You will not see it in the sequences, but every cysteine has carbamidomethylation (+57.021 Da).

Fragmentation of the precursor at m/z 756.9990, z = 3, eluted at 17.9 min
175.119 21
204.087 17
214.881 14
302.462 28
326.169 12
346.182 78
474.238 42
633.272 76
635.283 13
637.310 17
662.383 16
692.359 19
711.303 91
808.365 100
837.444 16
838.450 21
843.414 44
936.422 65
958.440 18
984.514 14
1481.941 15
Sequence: ARGM(ox)SGGPIDNNM(ox)QGNYQGNR
Assignment confidence: 0.90
Not ruled out: none
Mods: oxidation on M4 and oxidation on M13
Chemical formula: C88H141N33O34S2
Calculated mass: 2267.9760 Da
Intensity explained: 64%
Cleavages seen: 9 of 20
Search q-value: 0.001
Observed mass: 2267.975 Da
Order not shown by the fragments: A1-G7, P8-I9, N11-M13, G15-N16, G19-N20
Fragment assignments:
175.119 21 y(1)
204.087 17 ?
214.881 14 ?
302.462 28 ?
326.169 12 PID internal
346.182 78 y(3)
474.238 42 y(4)
633.272 76 b(7)
635.283 13 ?
637.310 17 y(5)
662.383 16 ?
692.359 19 ?
711.303 91 ?
808.365 100 y(7)
837.444 16 ?
838.450 21 ?
843.414 44 b(9)
936.422 65 y(8)
958.440 18 b(10)
984.514 14 ?
1481.941 15 ?

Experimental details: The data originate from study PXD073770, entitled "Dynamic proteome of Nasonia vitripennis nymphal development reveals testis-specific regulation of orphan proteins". The analysed material came from Nasonia vitripennis. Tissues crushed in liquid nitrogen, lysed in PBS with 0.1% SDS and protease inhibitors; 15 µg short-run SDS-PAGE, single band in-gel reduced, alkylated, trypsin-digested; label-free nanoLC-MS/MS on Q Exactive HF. Proteins were subjected to digestion with trypsin. The instrument used was Q Exactive HF.